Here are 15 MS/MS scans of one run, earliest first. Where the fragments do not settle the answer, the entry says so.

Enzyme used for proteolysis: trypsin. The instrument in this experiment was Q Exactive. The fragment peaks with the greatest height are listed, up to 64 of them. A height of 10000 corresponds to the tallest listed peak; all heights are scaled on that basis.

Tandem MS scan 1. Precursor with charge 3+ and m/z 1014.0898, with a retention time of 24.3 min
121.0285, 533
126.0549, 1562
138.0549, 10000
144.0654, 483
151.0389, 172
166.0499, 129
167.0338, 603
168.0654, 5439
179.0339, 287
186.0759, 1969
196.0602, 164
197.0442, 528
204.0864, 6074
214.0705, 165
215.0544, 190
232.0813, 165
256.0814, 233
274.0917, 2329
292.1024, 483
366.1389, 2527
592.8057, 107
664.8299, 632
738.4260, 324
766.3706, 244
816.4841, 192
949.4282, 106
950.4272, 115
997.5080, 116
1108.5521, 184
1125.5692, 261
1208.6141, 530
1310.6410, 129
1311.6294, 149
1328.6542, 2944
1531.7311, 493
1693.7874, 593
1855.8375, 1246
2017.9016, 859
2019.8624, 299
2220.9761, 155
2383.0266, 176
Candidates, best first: unidentified

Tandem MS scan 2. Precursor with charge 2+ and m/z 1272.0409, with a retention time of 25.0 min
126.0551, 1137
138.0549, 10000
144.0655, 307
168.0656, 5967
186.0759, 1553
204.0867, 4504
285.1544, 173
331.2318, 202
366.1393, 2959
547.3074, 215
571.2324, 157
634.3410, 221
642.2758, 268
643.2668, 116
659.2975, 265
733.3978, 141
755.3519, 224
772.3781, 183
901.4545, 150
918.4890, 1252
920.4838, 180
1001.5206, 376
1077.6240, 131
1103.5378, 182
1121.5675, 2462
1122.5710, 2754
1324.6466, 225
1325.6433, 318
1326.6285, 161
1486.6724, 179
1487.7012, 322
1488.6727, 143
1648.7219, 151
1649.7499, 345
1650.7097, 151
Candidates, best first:
1. AN(HexNAc4Hex5)VSSEALK at M+2 (0.90)
PTMs: an N-glycan of composition HexNAc4Hex5 on N2 | Monoisotopic mass: 2540.0634 Da | Intensity explained: 91% | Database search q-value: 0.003
Peak labels:
331.23 y(3) +ALK
547.31 y(5) +SE
634.34 y(6) +S
733.40 y(7) +V
285.15 b(3) +ANV
659.30 b(7)
772.38 b(8) +L
571.23 b(6)-NH3
642.28 b(7)-NH3
755.35 b(8)-NH3
138.05 ox HexNAc fragment
144.07 ox HexNAc fragment
168.07 ox HexNAc-2H2O
186.08 ox HexNAc-H2O
204.09 ox HexNAc
366.14 ox HexHexNAc
918.49 Y0
1121.57 Y1
1324.65 Y2
1486.67 Y3
1648.72 Y4
1122.57 Y1 13C
1325.64 Y2 13C

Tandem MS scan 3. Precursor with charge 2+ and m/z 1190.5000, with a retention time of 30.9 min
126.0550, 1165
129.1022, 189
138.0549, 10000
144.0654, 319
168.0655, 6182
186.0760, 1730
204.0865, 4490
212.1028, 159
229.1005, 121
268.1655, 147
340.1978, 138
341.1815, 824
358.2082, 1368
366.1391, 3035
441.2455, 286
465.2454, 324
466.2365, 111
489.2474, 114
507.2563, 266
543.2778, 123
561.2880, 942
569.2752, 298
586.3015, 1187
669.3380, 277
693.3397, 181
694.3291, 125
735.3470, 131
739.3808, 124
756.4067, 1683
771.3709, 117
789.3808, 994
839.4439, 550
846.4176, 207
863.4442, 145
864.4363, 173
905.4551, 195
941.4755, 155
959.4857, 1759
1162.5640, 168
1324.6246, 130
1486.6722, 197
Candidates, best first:
1. GIPMPN(HexNAc4Hex5)K at M+1 (0.90)
PTMs: an N-glycan of composition HexNAc4Hex5 on N6 | Monoisotopic mass: 2377.9816 Da | Intensity explained: 84% | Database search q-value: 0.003
Peak labels:
358.21 y(3) +PNK
489.25 y(4) +M
586.30 y(5) +P
268.17 b(3) +GIP
129.10 y(1)-H2O
340.20 y(3)-H2O
341.18 y(3)-NH3
569.28 y(5)-NH3
138.05 ox HexNAc fragment
144.07 ox HexNAc fragment
168.07 ox HexNAc-2H2O
186.08 ox HexNAc-H2O
204.09 ox HexNAc
366.14 ox HexHexNAc
756.41 Y0
959.49 Y1
1162.56 Y2
1324.62 Y3
1486.67 Y4
212.10 PN internal
229.10 PM internal

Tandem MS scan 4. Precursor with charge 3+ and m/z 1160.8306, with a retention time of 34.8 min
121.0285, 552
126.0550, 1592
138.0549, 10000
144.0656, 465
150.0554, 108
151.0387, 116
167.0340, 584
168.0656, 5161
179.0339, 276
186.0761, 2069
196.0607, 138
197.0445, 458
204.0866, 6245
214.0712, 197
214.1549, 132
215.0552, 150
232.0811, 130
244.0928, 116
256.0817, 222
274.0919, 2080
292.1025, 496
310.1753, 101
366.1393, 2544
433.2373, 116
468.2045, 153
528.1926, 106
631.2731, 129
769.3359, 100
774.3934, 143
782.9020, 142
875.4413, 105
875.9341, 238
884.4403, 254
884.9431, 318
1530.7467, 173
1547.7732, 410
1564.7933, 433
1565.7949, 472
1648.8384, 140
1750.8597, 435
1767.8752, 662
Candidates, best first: unassigned

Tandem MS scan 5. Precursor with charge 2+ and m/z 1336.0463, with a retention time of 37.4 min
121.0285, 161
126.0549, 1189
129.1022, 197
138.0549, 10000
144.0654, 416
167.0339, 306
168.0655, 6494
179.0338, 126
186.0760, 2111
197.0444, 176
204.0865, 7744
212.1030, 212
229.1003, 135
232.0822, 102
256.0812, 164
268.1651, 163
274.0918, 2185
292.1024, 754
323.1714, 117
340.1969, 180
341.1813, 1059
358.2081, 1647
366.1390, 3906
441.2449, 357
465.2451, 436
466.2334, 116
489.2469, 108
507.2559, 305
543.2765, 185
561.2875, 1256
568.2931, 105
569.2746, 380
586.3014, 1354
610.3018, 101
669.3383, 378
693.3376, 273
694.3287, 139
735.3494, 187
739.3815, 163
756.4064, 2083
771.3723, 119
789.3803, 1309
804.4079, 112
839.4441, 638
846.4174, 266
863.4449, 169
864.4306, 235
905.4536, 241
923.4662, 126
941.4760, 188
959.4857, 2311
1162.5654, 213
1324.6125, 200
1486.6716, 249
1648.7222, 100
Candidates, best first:
1. GIPMPN(HexNAc4Hex5NeuAc1)K at M+1 (0.90)
PTMs: an N-glycan of composition HexNAc4Hex5NeuAc1 on N6 | Monoisotopic mass: 2669.0770 Da | Intensity explained: 82% | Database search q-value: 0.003
Peak labels:
358.21 y(3) +PNK
489.25 y(4) +M
586.30 y(5) +P
268.17 b(3) +GIP
610.30 b(6) +MPN
129.10 y(1)-H2O
340.20 y(3)-H2O
341.18 y(3)-NH3
569.27 y(5)-NH3
138.05 ox HexNAc fragment
144.07 ox HexNAc fragment
168.07 ox HexNAc-2H2O
186.08 ox HexNAc-H2O
204.09 ox HexNAc
274.09 ox NeuAc-H2O
292.10 ox NeuAc
366.14 ox HexHexNAc
756.41 Y0
959.49 Y1
1162.57 Y2
1324.61 Y3
1486.67 Y4
1648.72 Y5
212.10 PN internal
229.10 PM internal

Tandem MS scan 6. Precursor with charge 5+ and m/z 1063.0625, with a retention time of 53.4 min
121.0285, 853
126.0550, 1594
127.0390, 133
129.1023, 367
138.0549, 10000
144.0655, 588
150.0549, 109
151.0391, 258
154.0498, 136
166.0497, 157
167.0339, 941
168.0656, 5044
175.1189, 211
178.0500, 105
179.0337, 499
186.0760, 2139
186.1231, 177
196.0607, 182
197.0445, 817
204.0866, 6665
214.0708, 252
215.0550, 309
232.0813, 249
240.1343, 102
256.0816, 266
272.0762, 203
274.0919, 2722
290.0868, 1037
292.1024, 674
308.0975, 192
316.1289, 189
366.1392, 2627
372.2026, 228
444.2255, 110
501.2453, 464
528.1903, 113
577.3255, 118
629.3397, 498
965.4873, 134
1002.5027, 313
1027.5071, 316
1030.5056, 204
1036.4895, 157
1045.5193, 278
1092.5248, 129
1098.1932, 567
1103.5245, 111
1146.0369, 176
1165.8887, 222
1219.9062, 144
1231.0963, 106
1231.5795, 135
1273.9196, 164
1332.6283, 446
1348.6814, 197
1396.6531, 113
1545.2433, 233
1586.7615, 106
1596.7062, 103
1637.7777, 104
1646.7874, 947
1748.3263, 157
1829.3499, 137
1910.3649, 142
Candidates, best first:
1. GKWEKPFEPENTKEEDFHVN(HexNAc4Hex5NeuAc1NeuGc1)ATTTVR at M+1 (0.90)
PTMs: an N-glycan of composition HexNAc4Hex5NeuAc1NeuGc1 on N20 | Monoisotopic mass: 5309.2564 Da | Intensity explained: 76% | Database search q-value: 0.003
Peak labels:
175.12 y(1) +R
577.33 y(5)
186.12 b(2) +GK
372.20 b(3) +W
501.25 b(4) +E
629.34 b(5) +K
1002.50 b(8) +PFE
138.05 ox HexNAc fragment
144.07 ox HexNAc fragment
168.07 ox HexNAc-2H2O
186.08 ox HexNAc-H2O
204.09 ox HexNAc
274.09 ox NeuAc-H2O
290.09 ox NeuGc-H2O
292.10 ox NeuAc
308.10 ox NeuGc
366.14 ox HexHexNAc
528.19 ox Hex2HexNAc
1030.51 Y0^3
1098.19 Y1^3
1165.89 Y2^3
1219.91 Y3^3
1273.92 Y4^3
1545.24 Y0^2
1748.33 Y2^2
1829.35 Y3^2
1910.36 Y4^2
316.13 WE internal
444.23 KWE internal

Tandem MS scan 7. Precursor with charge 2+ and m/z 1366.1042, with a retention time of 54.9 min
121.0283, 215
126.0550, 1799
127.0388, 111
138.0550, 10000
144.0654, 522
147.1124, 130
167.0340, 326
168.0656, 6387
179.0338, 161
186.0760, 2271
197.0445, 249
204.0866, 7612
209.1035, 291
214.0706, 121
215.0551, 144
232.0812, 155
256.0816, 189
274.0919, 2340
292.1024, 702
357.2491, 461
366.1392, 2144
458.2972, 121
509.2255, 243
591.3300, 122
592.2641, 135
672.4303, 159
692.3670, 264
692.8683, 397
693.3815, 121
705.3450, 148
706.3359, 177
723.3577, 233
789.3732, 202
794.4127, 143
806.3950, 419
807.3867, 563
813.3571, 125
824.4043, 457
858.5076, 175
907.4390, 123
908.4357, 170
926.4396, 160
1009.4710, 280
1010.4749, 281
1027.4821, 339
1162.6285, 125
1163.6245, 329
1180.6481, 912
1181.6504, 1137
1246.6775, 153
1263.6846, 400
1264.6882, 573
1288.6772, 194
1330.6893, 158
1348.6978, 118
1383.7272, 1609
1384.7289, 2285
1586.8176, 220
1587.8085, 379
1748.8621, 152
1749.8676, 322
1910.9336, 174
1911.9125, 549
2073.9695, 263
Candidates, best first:
1. HAN(HexNAc3Hex4NeuAc1)WTLTPLK at M+2 (0.90)
PTMs: an N-glycan of composition HexNAc3Hex4NeuAc1 on N3 | Monoisotopic mass: 2728.1849 Da | Intensity explained: 82% | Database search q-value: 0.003
Peak labels:
147.11 y(1) +K
357.25 y(3) +PL
458.30 y(4) +T
672.43 y(6) +TL
858.51 y(7) +W
209.10 b(2) +HA
509.23 b(4) +NW
723.36 b(6) +TL
824.40 b(7) +T
592.26 b(5)-H2O
705.35 b(6)-H2O
706.34 b(6)-NH3
806.40 b(7)-H2O
138.06 ox HexNAc fragment
144.07 ox HexNAc fragment
168.07 ox HexNAc-2H2O
186.08 ox HexNAc-H2O
204.09 ox HexNAc
274.09 ox NeuAc-H2O
292.10 ox NeuAc
366.14 ox HexHexNAc
692.37 Y1^2
1180.65 Y0
1383.73 Y1
1586.82 Y2
1748.86 Y3
692.87 Y1^2 13C
1181.65 Y0 13C
1384.73 Y1 13C
1587.81 Y2 13C
1749.87 Y3 13C

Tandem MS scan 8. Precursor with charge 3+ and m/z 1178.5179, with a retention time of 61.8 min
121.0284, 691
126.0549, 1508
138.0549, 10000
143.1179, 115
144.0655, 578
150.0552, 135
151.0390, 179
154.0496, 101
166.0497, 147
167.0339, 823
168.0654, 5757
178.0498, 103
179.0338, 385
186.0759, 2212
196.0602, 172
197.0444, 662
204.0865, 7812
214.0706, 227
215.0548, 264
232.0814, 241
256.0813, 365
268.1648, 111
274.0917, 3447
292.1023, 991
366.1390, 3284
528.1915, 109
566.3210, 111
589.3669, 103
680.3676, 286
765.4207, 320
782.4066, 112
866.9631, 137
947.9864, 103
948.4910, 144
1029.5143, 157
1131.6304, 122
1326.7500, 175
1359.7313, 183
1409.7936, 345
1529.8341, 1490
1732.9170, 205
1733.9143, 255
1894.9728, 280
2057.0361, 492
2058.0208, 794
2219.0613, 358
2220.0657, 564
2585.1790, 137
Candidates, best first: unknown

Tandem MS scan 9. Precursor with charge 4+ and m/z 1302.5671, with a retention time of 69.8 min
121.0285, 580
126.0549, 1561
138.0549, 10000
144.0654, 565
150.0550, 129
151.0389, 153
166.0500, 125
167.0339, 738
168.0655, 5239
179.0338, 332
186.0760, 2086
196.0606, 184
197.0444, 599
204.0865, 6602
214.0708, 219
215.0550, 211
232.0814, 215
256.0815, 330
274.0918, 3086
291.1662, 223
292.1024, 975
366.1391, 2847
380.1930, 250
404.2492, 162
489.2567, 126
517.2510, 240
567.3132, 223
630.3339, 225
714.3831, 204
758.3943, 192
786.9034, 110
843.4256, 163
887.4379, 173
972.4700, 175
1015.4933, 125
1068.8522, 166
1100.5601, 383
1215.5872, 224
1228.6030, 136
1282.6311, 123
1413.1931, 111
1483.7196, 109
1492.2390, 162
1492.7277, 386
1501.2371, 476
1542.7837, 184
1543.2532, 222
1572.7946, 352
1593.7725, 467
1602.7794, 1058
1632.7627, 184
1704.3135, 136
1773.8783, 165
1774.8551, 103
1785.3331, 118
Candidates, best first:
1. ELHHLQEQN(HexNAc4Hex5NeuAc2)VSNPFLDKEEFYIGSK at M+1 (0.90)
PTMs: an N-glycan of composition HexNAc4Hex5NeuAc2 on N9 | Monoisotopic mass: 5205.2342 Da | Intensity explained: 83% | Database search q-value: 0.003
Peak labels:
291.17 y(3) +GSK
404.25 y(4) +I
567.31 y(5) +Y
714.38 y(6) +F
843.43 y(7) +E
972.47 y(8) +E
1100.56 y(9) +K
1215.59 y(10) +D
1572.79 y(13) +PFL
786.90 y(13)^2
1773.88 y(15) +SN
380.19 b(3) +ELH
517.25 b(4) +H
630.33 b(5) +L
758.39 b(6) +Q
887.44 b(7) +E
1015.49 b(8) +Q
1228.60 b(10) +NV
489.26 a(4)
138.05 ox HexNAc fragment
144.07 ox HexNAc fragment
168.07 ox HexNAc-2H2O
186.08 ox HexNAc-H2O
204.09 ox HexNAc
274.09 ox NeuAc-H2O
292.10 ox NeuAc
366.14 ox HexHexNAc
1068.85 Y1^3
1501.24 Y0^2
1602.78 Y1^2
1704.31 Y2^2
1785.33 Y3^2

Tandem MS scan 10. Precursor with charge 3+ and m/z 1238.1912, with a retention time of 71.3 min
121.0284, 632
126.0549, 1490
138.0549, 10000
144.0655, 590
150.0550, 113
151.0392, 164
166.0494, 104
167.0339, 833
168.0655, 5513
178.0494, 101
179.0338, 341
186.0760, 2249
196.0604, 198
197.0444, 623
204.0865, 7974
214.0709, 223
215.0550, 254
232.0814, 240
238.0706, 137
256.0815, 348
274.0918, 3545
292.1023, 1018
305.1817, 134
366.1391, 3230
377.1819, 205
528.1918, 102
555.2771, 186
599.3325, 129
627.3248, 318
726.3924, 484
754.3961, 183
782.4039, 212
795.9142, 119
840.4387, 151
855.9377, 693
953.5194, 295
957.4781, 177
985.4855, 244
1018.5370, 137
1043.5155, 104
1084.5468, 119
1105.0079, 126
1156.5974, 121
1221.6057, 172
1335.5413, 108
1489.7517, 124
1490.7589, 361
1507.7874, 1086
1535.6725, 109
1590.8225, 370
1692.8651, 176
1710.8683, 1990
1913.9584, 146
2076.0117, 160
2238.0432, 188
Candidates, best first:
1. TFQIHVN(HexNAc4Hex5NeuAc2)ISYTGK (0.90)
PTMs: an N-glycan of composition HexNAc4Hex5NeuAc2 on N7 | Monoisotopic mass: 3711.5555 Da | Error: -1.0 ppm | Intensity explained: 84% | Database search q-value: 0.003
Peak labels:
305.18 y(3) +TGK
555.28 y(5) +SY
782.40 y(7) +NI
1018.54 y(9) +HV
377.18 b(3) +TFQ
627.32 b(5) +IH
726.39 b(6) +V
840.44 b(7) +N
953.52 b(8) +I
599.33 a(5)
138.05 ox HexNAc fragment
144.07 ox HexNAc fragment
168.07 ox HexNAc-2H2O
186.08 ox HexNAc-H2O
204.09 ox HexNAc
274.09 ox NeuAc-H2O
292.10 ox NeuAc
366.14 ox HexHexNAc
528.19 ox Hex2HexNAc
754.40 Y0^2
855.94 Y1^2
957.48 Y2^2
1507.79 Y0
1710.87 Y1
1913.96 Y2
2076.01 Y3
2238.04 Y4

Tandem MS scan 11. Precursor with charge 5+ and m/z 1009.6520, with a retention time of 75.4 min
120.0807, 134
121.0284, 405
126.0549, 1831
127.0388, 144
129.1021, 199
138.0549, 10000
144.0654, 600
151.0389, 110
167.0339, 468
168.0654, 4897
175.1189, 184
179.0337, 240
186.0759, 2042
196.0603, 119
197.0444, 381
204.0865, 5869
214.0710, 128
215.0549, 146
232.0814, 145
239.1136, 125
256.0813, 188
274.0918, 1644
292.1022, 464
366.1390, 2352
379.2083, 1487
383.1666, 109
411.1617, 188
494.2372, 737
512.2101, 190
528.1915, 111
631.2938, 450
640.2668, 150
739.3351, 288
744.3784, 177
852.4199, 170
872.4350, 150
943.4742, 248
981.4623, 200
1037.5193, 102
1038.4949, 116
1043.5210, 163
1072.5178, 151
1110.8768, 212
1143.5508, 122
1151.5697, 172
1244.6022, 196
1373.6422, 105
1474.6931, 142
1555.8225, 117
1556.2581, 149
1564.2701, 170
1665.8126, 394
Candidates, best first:
1. GDTHTQVLEGLKFNLTETAEAQIHDGFR with an N-glycan of about 1915 Da, composition not settled, taking the precursor as the M+2 isotope peak (0.90)
Peak labels:
175.12 y(1) +R
379.21 y(3) +GF
494.24 y(4) +D
631.29 y(5) +H
744.38 y(6) +I
872.44 y(7) +Q
943.47 y(8) +A
1072.52 y(9) +E
1143.55 y(10) +A
1244.60 y(11) +T
1373.64 y(12) +E
1474.69 y(13) +T
411.16 b(4)
512.21 b(5) +T
640.27 b(6) +Q
739.34 b(7) +V
852.42 b(8) +L
981.46 b(9) +E
1151.57 b(11) +GL
383.17 a(4)
138.05 ox HexNAc fragment
144.07 ox HexNAc fragment
168.07 ox HexNAc-2H2O
186.08 ox HexNAc-H2O
204.09 ox HexNAc
366.14 ox HexHexNAc
528.19 ox Hex2HexNAc
1110.88 Y1^3
1564.27 Y0^2
1665.81 Y1^2
239.11 TH internal
120.08 F immonium

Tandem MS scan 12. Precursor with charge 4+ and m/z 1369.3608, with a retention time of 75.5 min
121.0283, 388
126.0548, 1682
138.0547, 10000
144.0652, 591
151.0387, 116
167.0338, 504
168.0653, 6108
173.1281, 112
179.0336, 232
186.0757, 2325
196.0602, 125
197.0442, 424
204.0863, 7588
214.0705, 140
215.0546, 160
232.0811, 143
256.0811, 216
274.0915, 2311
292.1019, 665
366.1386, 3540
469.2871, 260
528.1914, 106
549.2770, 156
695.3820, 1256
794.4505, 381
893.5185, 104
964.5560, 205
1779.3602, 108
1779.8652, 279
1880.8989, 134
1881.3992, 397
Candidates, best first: unknown

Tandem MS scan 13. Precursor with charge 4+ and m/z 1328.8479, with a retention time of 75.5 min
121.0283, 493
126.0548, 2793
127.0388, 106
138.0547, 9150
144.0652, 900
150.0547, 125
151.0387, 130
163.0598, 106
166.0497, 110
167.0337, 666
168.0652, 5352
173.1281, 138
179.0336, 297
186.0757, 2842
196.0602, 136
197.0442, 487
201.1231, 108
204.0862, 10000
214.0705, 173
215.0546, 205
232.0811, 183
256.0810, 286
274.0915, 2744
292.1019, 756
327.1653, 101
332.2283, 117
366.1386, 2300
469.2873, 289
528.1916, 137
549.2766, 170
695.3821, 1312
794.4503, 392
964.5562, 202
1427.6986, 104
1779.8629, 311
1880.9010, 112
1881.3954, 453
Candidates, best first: no confident match

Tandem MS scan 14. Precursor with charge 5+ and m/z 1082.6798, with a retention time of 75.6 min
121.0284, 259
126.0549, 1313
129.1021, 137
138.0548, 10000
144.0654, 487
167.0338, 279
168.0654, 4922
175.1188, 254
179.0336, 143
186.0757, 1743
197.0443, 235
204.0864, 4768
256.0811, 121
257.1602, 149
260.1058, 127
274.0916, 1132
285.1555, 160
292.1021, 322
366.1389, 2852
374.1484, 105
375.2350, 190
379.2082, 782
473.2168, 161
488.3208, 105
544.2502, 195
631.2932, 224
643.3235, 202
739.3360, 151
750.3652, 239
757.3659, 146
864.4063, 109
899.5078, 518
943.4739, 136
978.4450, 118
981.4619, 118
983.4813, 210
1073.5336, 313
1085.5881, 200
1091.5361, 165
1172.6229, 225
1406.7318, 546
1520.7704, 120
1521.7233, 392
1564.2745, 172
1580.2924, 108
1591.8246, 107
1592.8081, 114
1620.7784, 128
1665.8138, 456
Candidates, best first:
1. GDTHTQVLEGLKFNLTETAEAQIHDGFR plus an N-glycan near 2280 Da; its composition is open, taking the precursor as the M+2 isotope peak (0.90)
Peak labels:
175.12 y(1) +R
379.21 y(3) +GF
631.29 y(5) +HD
943.47 y(8) +AQI
739.34 b(7)
981.46 b(9) +LE
138.05 ox HexNAc fragment
144.07 ox HexNAc fragment
168.07 ox HexNAc-2H2O
186.08 ox HexNAc-H2O
204.09 ox HexNAc
366.14 ox HexHexNAc
1564.27 Y0^2
1665.81 Y1^2

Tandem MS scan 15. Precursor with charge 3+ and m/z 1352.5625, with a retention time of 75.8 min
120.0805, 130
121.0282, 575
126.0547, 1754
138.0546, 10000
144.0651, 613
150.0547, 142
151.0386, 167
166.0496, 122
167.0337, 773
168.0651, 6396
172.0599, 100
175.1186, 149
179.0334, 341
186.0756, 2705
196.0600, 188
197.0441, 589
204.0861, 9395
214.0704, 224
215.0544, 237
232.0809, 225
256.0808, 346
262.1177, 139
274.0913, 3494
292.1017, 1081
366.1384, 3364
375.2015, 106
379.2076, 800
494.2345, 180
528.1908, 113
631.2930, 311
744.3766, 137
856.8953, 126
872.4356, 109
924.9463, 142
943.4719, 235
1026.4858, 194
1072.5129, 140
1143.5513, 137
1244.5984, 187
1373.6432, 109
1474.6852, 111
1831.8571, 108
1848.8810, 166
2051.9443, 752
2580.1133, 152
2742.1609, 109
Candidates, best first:
1. FN(HexNAc4Hex5NeuAc2)LTETAEAQIHDGFR at M+2 (0.90)
PTMs: an N-glycan of composition HexNAc4Hex5NeuAc2 on N2 | Monoisotopic mass: 4052.6527 Da | Intensity explained: 87% | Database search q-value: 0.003
Peak labels:
175.12 y(1) +R
379.21 y(3) +GF
494.23 y(4) +D
631.29 y(5) +H
744.38 y(6) +I
872.44 y(7) +Q
943.47 y(8) +A
1072.51 y(9) +E
1143.55 y(10) +A
1244.60 y(11) +T
1373.64 y(12) +E
1474.69 y(13) +T
262.12 b(2) +FN
375.20 b(3) +L
138.05 ox HexNAc fragment
144.07 ox HexNAc fragment
168.07 ox HexNAc-2H2O
186.08 ox HexNAc-H2O
204.09 ox HexNAc
274.09 ox NeuAc-H2O
292.10 ox NeuAc
366.14 ox HexHexNAc
528.19 ox Hex2HexNAc
924.95 Y0^2
1026.49 Y1^2
1848.88 Y0
2051.94 Y1
120.08 F immonium